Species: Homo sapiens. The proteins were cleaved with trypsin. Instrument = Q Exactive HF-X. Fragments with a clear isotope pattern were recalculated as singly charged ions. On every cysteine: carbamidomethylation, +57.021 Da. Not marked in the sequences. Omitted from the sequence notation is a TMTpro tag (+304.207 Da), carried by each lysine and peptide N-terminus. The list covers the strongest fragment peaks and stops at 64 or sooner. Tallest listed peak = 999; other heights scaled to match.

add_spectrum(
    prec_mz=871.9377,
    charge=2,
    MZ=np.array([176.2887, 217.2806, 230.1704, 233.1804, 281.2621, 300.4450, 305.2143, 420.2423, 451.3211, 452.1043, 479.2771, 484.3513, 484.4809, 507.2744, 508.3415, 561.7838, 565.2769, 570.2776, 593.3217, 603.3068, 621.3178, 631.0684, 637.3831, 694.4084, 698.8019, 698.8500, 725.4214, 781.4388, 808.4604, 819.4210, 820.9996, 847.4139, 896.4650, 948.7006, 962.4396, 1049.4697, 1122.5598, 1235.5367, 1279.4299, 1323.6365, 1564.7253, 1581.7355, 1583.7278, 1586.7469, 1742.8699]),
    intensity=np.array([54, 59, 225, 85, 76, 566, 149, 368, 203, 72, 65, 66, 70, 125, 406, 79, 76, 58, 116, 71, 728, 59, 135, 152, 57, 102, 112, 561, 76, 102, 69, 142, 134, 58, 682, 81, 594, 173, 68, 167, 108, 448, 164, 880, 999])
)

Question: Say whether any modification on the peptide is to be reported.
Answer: None to report.

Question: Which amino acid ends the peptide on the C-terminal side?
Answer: Lysine, K.

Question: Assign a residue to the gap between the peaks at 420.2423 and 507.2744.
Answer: That is a gap of 87.0321, so it matches serine (S) (residue mass 87.0320).

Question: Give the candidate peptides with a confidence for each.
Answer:
#1 DSNPEDSGEGK	0.99

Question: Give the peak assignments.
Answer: intact tag (305.2143); b1 (420.2423); y1 (451.3211); a2 (479.2771); b2 (507.2744); y2 (508.3415); y8^2 (561.7838); a3 (593.3217); b3-H2O (603.3068); b3 (621.3178); y3 (637.3831); y4 (694.4084); y5 (781.4388); a5 (819.4210); b5 (847.4139); y6 (896.4650); b6 (962.4396); b7 (1049.4697); y8 (1122.5598); b9 (1235.5367); y10 (1323.6365); precursor (1742.8699)

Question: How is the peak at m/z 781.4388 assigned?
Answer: The peak at m/z 781.4388 is y5: the last 5 residues (SGEGK), charge 1+.